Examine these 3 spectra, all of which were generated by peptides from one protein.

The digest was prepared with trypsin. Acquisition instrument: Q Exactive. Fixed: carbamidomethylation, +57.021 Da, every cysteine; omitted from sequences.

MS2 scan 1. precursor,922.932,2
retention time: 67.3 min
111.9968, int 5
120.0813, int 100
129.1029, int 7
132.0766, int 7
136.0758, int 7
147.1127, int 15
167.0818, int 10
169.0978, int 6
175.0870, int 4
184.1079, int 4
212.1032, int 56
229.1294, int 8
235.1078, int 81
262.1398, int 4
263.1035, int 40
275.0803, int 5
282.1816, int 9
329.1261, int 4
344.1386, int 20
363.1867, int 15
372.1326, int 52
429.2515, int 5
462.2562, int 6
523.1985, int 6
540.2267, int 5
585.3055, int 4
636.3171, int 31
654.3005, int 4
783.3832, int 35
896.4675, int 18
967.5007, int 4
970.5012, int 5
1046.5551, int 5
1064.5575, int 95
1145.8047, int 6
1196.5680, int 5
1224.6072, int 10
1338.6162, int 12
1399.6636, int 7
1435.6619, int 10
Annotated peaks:
| m/z | ion |
|---|---|
| 147.11 | y1 +K |
| 262.14 | y2 +D |
| 363.19 | y3 +T |
| 462.26 | y4 +V |
| 636.32 | y6 +SS |
| 783.38 | y7 +F |
| 896.47 | y8 +L |
| 967.50 | y9 +A |
| 1064.56 | y10 +P |
| 1224.61 | y11 +C |
| 1338.62 | y12 +N |
| 1435.66 | y13 +P |
| 263.10 | b2 +DF |
| 129.10 | y1-H2O |
| 1046.56 | y10-H2O |
| 235.11 | a2 |
| 169.10 | internal PA |
| 184.11 | internal PN-CO |
| 212.10 | internal PN |
| 275.08 | internal NC |
| 282.18 | internal PAL |
| 329.13 | internal CPA |
| 372.13 | internal PNC |
| 120.08 | imm F |
Proposed peptide: DFFPNCPALFSSVTDK - 0.99

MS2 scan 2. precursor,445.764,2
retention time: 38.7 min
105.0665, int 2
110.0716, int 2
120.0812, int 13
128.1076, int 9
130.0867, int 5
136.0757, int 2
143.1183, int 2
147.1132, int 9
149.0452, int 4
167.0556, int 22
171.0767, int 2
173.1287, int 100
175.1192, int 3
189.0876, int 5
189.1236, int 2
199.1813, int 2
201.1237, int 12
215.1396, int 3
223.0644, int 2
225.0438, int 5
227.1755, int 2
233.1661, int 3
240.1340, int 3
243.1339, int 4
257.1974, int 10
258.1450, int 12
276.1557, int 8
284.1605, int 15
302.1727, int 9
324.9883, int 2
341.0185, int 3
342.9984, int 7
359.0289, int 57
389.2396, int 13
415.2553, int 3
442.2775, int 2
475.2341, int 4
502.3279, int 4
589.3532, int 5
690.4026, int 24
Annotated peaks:
| m/z | ion |
|---|---|
| 147.11 | y1 +K |
| 276.16 | y2 +E |
| 389.24 | y3 +L |
| 502.33 | y4 +I |
| 589.35 | y5 +S |
| 690.40 | y6 +T |
| 201.12 | b2 +SI |
| 302.17 | b3 +T |
| 130.09 | y1-NH3 |
| 258.15 | y2-H2O |
| 284.16 | b3-H2O |
| 173.13 | a2 |
| 171.08 | internal TS-H2O |
| 189.09 | internal TS |
| 199.18 | internal IL-CO |
| 215.14 | internal IT |
| 227.18 | internal IL |
| 243.13 | internal LE |
| 415.26 | internal ITSI |
Proposed peptide: SITSILEK - 0.99

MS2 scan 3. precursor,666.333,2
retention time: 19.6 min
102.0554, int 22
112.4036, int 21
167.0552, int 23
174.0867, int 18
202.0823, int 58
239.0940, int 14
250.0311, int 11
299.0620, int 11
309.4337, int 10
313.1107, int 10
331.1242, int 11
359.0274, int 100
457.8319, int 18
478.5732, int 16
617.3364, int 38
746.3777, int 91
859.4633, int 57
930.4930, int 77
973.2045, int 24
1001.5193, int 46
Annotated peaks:
| m/z | ion |
|---|---|
| 617.34 | y5 |
| 746.38 | y6 +E |
| 859.46 | y7 +I |
| 930.49 | y8 +A |
| 202.08 | b2 +NS |
| 331.12 | b3 +E |
| 313.11 | b3-H2O |
| 174.09 | a2 |
| 102.06 | imm E |
Proposed peptide: NSEAAIEEANRK - 0.99

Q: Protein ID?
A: Uncharacterized protein (TPE_2770, S5ZRC1, Treponema pedis).

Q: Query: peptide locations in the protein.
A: DFFPNCPALFSSVTDK (105-120), SITSILEK (170-177), NSEAAIEEANRK (343-354).

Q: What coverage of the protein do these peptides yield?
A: The protein has 397 residues and they cover 36 of them (9%).